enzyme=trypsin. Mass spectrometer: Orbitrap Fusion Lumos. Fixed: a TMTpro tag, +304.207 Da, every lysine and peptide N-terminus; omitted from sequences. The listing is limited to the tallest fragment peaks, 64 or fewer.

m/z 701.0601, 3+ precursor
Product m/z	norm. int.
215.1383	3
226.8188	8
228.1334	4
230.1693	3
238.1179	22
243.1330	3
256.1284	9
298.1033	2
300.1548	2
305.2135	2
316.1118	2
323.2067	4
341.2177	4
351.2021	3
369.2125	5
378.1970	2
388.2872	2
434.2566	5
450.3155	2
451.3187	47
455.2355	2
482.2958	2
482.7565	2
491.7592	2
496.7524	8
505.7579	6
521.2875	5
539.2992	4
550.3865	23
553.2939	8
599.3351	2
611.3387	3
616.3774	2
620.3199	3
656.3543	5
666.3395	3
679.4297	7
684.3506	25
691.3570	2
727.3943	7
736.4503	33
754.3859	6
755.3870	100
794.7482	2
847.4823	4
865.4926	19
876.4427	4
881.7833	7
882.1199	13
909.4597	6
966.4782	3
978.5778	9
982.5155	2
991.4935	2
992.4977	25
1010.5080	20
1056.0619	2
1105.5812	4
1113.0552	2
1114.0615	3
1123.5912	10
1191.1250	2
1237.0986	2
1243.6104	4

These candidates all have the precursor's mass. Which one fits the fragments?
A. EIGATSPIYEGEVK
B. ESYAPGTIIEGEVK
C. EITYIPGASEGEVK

Option B: ESYAPGTIIEGEVK.

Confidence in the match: almost certain, 99%
Ions assigned: y1 451.3187, y2 550.3865, y3 679.4297, y4 736.4503, y5 865.4926, y6 978.5778, b1 434.2566, b2 521.2875, b3 684.3506, b4 755.3870, b6 909.4597, b7 1010.5080, b8 1123.5912, y5-H2O 847.4823, b3-H2O 666.3395, b7-H2O 992.4977, b8-H2O 1105.5812, a3 656.3543, a4 727.3943, a7 982.5155, int TI 215.1383, int PGT-H2O 238.1179, int IE 243.1330, int PGT 256.1284, int EGE-H2O 298.1033, int IEG 300.1548, int EGE 316.1118, int PGTI 369.2125, int PGTII 482.2958, int PGTIIE 611.3387, cleaved tag 305.2135